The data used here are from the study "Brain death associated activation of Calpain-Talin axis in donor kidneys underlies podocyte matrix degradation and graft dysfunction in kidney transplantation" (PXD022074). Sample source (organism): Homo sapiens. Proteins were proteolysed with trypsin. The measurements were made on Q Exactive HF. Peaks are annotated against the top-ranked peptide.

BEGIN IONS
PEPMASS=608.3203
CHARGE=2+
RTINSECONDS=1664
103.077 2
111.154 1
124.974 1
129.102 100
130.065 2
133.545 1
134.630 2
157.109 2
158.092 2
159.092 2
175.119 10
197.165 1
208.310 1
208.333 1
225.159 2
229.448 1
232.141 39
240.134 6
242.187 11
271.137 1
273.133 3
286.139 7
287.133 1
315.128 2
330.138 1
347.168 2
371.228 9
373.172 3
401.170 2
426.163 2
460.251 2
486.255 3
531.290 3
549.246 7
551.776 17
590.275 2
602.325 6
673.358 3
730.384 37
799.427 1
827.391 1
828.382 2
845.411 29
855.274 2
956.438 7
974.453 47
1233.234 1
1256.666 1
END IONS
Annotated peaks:
y1-H2O 157.109
y1-NH3 158.092
y1 175.119
b2-NH3 225.159
y2 232.141
b2 242.187
internal-LDG 286.139
internal-N(deam)GAA 315.128
y3-NH3 330.138
y3 347.168
b3 371.228
internal-KEN(deam) 373.172
y4 460.251
b4 486.255
y5 531.290
y11++ 551.776
y6 602.325
y7 673.358
y8 730.384
y9-NH3 828.382
y9 845.411
y10-H2O 956.438
y10 974.453
ID: IKEN(deam)GAAALDGR (confident, 99%)
Modifications: deamidation on N4; Monoisotopic mass: 1214.6255 Da; Precursor error: +0.4 ppm; Bond coverage: 11 of 11; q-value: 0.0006; Protein: Synaptojanin-2-binding protein (SYNJ2BP, P57105); Location: 47-58; Measured neutral mass: 1214.626 Da; Residues whose order the peaks leave open: none